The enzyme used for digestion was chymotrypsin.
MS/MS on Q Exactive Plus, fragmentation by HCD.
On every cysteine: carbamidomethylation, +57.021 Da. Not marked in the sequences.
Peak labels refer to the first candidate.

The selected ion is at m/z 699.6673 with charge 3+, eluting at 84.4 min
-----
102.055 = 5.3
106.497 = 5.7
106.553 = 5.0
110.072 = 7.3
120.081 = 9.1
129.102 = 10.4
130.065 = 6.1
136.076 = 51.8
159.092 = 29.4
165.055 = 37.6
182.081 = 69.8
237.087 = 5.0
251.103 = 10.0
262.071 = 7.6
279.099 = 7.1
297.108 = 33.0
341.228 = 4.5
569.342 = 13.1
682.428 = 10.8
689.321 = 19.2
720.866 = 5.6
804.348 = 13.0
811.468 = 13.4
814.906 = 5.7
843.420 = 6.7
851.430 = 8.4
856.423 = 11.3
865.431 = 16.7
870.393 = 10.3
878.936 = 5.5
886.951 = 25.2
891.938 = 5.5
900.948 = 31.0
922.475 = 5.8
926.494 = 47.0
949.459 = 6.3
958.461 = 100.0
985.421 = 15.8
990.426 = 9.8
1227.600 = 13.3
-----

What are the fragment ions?
| m/z | ion |
|---|---|
| 182.081 | y1+ |
| 297.108 | y2+ |
| 870.393 | y8+ |
| 985.421 | y9+ |
| 341.228 | b3+ |
| 569.342 | b5+ |
| 682.428 | b6+ |
| 811.468 | b7+ |
| 926.494 | b8+ |
| 1227.600 | b10+ |
| 720.866 | b12++ |
| 814.906 | b14++ |
| 865.431 | b15++ |
| 900.948 | b16++ |
| 958.461 | b17++ |
| 279.099 | y2-H2O+ |
| 856.423 | b15-H2O++ |
| 891.938 | b16-H2O++ |
| 949.459 | b17-H2O++ |
| 102.055 | immonium E |
| 136.076 | immonium Y |
| 159.092 | immonium W |

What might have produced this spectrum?
ALRVELEDWN[Deamidated]GRTSTADY
ID confidence: 0.99

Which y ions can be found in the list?
y1, y2, y8 and y9.